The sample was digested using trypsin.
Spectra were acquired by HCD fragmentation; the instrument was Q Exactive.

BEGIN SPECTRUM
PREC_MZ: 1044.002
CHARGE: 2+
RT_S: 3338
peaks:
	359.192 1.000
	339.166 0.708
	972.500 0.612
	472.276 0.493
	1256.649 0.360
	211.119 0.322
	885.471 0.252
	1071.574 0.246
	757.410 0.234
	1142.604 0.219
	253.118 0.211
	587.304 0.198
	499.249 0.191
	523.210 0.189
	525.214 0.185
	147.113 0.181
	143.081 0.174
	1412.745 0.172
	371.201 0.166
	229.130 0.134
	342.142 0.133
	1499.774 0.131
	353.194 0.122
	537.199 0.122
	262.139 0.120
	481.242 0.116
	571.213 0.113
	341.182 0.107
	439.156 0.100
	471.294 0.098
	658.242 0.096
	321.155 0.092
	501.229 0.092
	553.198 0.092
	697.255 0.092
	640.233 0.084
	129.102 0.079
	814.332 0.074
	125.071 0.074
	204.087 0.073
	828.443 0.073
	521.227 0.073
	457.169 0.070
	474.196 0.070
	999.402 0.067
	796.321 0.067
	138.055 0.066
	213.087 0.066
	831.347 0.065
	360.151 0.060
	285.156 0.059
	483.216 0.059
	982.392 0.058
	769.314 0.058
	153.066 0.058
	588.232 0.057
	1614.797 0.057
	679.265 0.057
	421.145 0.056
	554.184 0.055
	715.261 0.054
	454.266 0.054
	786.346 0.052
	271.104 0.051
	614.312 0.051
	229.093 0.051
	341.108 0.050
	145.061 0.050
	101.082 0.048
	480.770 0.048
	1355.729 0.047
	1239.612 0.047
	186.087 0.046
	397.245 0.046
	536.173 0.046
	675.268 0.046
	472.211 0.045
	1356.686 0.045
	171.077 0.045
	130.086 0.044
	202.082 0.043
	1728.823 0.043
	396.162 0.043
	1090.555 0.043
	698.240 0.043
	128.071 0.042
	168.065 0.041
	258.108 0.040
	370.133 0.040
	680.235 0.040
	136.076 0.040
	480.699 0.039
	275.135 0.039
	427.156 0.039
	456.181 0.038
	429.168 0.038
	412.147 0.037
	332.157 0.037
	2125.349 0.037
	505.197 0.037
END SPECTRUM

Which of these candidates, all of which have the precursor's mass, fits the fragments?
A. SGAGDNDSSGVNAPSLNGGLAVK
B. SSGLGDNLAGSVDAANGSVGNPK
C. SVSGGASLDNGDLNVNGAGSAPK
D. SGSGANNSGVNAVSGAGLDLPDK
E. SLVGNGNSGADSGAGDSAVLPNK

Choice D, SGSGANNSGVNAVSGAGLDLPDK. Matched fragment ions of the b and y series: 2 for A, 1 for B, 2 for C, 22 for D and 2 for E.

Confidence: very high, 99%
Peak assignments:
147.113 y1
262.139 y2
359.192 y3
472.276 y4
587.304 y5
757.410 y7
828.443 y8
885.471 y9
972.500 y10
1071.574 y11
1142.604 y12
1256.649 y13
1355.729 y14
1412.745 y15
1499.774 y16
145.061 b2
360.151 b5
474.196 b6
588.232 b7
675.268 b8
831.347 b10
1728.823 b20
129.102 y1-H2O
130.086 y1-NH3
341.182 y3-H2O
454.266 y4-H2O
1239.612 y13-NH3
271.104 b4-H2O
342.142 b5-H2O
456.181 b6-H2O
457.169 b6-NH3
571.213 b7-NH3
658.242 b8-NH3
715.261 b9-NH3
814.332 b10-NH3
999.402 b12-NH3
332.157 a5
186.087 int. AN
202.082 int. NS
213.087 int. PD
229.093 int. NN
285.156 int. VNA